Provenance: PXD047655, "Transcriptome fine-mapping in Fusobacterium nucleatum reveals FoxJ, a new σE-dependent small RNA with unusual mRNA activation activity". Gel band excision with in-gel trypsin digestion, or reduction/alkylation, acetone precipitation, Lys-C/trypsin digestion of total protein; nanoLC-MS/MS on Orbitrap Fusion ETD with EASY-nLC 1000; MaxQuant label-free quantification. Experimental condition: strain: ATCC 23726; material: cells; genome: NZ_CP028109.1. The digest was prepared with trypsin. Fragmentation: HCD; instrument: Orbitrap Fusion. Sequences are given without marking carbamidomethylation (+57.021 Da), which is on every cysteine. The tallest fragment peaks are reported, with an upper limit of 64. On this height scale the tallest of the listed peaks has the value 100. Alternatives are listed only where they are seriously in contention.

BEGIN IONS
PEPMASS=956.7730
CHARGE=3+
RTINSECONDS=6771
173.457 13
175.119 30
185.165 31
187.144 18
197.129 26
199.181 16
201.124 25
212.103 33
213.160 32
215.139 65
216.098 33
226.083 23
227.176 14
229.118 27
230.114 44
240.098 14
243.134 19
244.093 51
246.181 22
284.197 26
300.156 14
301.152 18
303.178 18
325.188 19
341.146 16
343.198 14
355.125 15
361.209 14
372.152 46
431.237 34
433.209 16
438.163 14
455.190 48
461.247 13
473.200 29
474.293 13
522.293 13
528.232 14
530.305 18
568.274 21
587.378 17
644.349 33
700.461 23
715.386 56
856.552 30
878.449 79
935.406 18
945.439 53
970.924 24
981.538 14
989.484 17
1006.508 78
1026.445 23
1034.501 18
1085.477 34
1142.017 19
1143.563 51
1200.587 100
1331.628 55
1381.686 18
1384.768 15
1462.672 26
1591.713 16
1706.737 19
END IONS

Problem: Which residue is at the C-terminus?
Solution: R = arginine.

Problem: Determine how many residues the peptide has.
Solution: 24 residues.

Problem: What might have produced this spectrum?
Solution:
1) NEQTLLTQAYDEMMGHQYANVQQR (confident, 99%)

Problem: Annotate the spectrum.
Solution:
y1 175.119
TL-28 internal 187.144
TL-18 internal 197.129
LL-28 internal 199.181
QT-18 internal 212.103
TL internal 215.139
a2 216.098
b2-18 226.083
LL internal 227.176
QT internal 230.114
b2 244.093
TQA internal 301.152
y2 303.178
QTL-18 internal 325.188
QTL internal 343.198
b3-17 355.125
b3 372.152
y3 431.237
b4-18 455.190
b4 473.200
y4 530.305
b5-18 568.274
y5 644.349
y6 715.386
y7 878.449
y15^2 935.406
y16^2 970.924
y8-17 989.484
y8 1006.508
y17-17^2 1026.445
y18^2 1085.477
y19^2 1142.017
y9 1143.563
y10 1200.587
y11 1331.628
y12 1462.672
y13 1591.713
y14 1706.737

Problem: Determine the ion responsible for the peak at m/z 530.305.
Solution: At m/z 530.305: y4, corresponding to the last 4 residues (VQQR), charge 1+.

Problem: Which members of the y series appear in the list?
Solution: y1, y2, y3, y4, y5, y6, y7, y8, y9, y10, y11, y12, y13, y14, y15, y16, y18 and y19.

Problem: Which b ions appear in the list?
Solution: b2, b3 and b4.

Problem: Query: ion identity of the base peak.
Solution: m/z 1200.587 = y10; the last 10 residues (GHQYANVQQR), charge 1+.